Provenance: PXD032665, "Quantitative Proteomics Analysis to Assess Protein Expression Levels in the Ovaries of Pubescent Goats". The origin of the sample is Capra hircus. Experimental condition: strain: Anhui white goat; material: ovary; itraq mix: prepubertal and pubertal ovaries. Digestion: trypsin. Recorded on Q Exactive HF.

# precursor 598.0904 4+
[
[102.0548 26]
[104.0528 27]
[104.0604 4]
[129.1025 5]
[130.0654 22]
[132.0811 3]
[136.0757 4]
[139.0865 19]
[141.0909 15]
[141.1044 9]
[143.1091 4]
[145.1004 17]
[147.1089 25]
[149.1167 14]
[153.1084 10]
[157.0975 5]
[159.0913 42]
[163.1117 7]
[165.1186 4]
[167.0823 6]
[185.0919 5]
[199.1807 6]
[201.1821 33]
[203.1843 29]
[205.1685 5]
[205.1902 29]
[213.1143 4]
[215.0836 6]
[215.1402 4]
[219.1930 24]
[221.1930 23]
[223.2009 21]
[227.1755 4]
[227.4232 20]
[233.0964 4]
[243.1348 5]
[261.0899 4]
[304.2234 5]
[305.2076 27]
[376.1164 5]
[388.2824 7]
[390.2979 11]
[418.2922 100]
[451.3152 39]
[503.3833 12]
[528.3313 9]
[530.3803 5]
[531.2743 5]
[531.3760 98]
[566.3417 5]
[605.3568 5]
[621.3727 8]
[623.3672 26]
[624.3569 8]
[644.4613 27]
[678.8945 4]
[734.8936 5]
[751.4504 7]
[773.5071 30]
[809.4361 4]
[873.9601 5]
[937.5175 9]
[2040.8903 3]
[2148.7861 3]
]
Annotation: 451.3152 [y1], 566.3417 [y2], 623.3672 [y3], 528.3313 [y4^2], 621.3727 [y5^2], 678.8945 [y6^2], 418.2922 [b1], 531.3760 [b2], 644.4613 [b3], 773.5071 [b4], 605.3568 [y3-H2O], 734.8936 [y7-NH3^2], 390.2979 [a1], 503.3833 [a2], 199.1807 [LI-CO internal], 227.1755 [LI internal], 243.1348 [IE internal], 261.0899 [EM internal], 376.1164 [MED internal], 102.0548 [immonium E], 104.0528 [immonium M], 159.0913 [immonium W]
Plausible peptides:
1. [+304.2054]-LLIEMEDWK[+304.2054]GDK[+304.2054]	near certain, 99%
PTMs: an iTRAQ 8-plex tag on the N-terminus, an iTRAQ 8-plex tag on K9 and an iTRAQ 8-plex tag on K12
Monoisotopic mass: 2388.3491 Da
Precursor mass error: -6.9 ppm
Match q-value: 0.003
Neutral mass: 2388.332 Da
Residues whose order the peaks leave open: M5-E6